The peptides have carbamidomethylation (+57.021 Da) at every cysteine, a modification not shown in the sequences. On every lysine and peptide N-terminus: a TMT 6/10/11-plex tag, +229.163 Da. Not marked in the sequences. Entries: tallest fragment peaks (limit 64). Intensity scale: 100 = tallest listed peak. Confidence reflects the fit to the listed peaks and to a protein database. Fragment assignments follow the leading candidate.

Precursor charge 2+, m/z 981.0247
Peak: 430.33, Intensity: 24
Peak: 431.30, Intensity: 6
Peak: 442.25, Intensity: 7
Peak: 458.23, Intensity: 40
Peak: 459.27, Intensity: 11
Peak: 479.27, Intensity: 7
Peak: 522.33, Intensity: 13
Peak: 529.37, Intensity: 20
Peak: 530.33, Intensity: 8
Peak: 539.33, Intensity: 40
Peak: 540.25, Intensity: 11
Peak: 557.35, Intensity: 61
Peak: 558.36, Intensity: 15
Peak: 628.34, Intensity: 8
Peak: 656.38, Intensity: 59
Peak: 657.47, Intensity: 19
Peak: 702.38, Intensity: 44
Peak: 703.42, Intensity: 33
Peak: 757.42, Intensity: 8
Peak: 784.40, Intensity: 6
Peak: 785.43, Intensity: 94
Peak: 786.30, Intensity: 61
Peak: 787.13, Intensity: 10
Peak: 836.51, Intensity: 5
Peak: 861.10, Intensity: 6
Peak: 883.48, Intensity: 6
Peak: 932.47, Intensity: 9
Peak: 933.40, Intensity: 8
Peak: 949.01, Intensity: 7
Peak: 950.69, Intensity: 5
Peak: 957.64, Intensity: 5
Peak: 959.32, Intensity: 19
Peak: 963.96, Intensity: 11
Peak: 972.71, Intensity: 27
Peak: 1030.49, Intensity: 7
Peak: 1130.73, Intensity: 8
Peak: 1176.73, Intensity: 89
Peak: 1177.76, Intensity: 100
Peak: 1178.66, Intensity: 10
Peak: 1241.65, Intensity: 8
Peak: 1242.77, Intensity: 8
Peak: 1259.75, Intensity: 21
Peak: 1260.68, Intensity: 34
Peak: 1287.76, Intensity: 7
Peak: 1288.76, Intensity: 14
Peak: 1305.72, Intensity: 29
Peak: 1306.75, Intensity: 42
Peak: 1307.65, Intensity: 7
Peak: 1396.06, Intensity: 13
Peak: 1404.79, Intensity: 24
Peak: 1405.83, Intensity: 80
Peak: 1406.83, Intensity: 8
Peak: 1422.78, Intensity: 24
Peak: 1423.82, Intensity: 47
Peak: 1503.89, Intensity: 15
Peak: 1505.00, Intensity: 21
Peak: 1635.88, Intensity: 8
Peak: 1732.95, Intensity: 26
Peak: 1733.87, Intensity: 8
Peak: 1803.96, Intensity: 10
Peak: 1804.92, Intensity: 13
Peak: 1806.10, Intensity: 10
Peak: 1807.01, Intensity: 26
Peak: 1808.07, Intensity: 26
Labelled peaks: 442.25 [y4], 539.33 [y5 +P], 702.38 [y6 +Y], 932.47 [y8 +TE], 1176.73 [y10 +PF], 1305.72 [y11 +E], 1404.79 [y12 +V], 1503.89 [y13 +V], 458.23 [b2 +PM], 557.35 [b3 +V], 656.38 [b4 +V], 785.43 [b5 +E], 1130.73 [b8 +PFT], 1259.75 [b9 +E], 1422.78 [b10 +Y], 522.33 [y5-NH3], 1287.76 [y11-H2O], 1241.65 [b9-H2O], 430.33 [a2], 529.37 [a3], 628.34 [a4], 757.42 [a5], 459.27 [b2 M+1], 540.25 [y5 M+1], 558.36 [b3 M+1], 657.47 [b4 M+1], 786.30 [b5 M+1]
ID: PMVVEPFTEYPPLGR, probability 99%
Theoretical neutral mass: 1960.0331 Da
Precursor error: +0.9 ppm
Measured neutral mass: 1960.035 Da

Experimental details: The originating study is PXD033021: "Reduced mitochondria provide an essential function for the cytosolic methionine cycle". This one is from Paratrimastix pyriformis. Sample details: material: cells; tmt channels: differential centrifugation subcellular fractions (LOPIT). Protein digestion was performed with trypsin. The peptide ions were fragmented by CID; the mass spectrometer was Orbitrap Fusion. Fragment m/z values are accurate only to about 0.5.